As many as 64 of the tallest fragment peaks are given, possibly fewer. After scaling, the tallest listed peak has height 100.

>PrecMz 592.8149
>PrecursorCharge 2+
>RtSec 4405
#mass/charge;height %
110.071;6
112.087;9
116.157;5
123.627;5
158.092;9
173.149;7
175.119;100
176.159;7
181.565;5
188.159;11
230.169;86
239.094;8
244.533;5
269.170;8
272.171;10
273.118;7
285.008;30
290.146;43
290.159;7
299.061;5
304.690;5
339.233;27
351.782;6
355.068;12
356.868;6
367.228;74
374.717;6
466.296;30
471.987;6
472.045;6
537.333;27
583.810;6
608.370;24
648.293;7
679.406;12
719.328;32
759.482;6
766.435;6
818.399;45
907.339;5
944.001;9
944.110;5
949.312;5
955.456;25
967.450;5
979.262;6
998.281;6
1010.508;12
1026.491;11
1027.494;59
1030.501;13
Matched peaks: 110.071 (immonium H), 112.087 (immonium R-NH3), 158.092 (y1-NH3), 175.119 (y1), 230.169 (cleaved tag), 273.118 (y2-NH3), 290.146 (y2), 304.690 (b4++), 339.233 (a1), 367.228 (b1), 374.717 (b6-H2O++), 466.296 (b2), 537.333 (b3), 583.810 (parent-H2O++), 608.370 (b4), 648.293 (y6), 679.406 (b5), 719.328 (y7), 766.435 (b6), 818.399 (y8), 1010.508 (b8)
Top candidate: (tmt)-HVAAASEDR - 99%
Chemical formula: C46[13C]4H82N15[15N]O17
Precursor mass error: +0.3 ppm
Explained intensity: 66%
Cleavages seen: 8 of 8
Protein: Uncharacterized protein (CHLRE_17g728650v5, A0A2K3CQT7)
Taxon: Chlamydomonas reinhardtii
Stretches of unproven order: none

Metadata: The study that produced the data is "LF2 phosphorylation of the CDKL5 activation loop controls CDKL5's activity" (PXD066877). This sample is of Chlamydomonas reinhardtii origin. Conditions of this sample: method: TMT 6-plex, Q Exactive Plus. The proteins had been digested by trypsin. Precursor fragmentation: HCD.